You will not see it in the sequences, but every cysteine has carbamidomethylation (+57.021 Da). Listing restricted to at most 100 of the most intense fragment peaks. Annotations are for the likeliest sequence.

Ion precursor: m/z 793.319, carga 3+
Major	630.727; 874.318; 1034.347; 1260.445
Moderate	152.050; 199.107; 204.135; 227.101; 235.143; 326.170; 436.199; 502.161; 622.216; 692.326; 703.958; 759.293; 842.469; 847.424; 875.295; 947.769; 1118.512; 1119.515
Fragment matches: y(3) 436.199 | y(5) 759.293 | y(6) 874.318 | y(7) 1034.347 | y(9) 1260.445 | y(9)^2 630.727 | b(9) 1118.512 | y(9)-NH3^2 622.216 | int(PE-CO) 199.107 | int(PE) 227.101 | int(PLD) 326.170 | int(DPEC) 502.161 | b(9) iso1 1119.515
Interpretation: WKEDFSPLDPECDCYTCR [0.90]
Bonds covered: 5 of 17 | Protein: Queuine tRNA-ribosyltransferase (tgt, O67331) | Location: 300-317 | Neutral mass: 2376.935 Da

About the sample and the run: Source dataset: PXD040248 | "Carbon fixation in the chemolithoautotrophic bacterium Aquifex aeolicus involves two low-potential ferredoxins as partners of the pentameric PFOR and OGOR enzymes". The sample material stems from Aquifex aeolicus. Conditions of this sample: strain: VF5; material: cells; medium: SME mineral medium with H2/CO2 and thiosulfate; time: late exponential phase; extract: soluble fraction. Protease for the digest: trypsin. How were the spectra acquired? On Q Exactive, using HCD.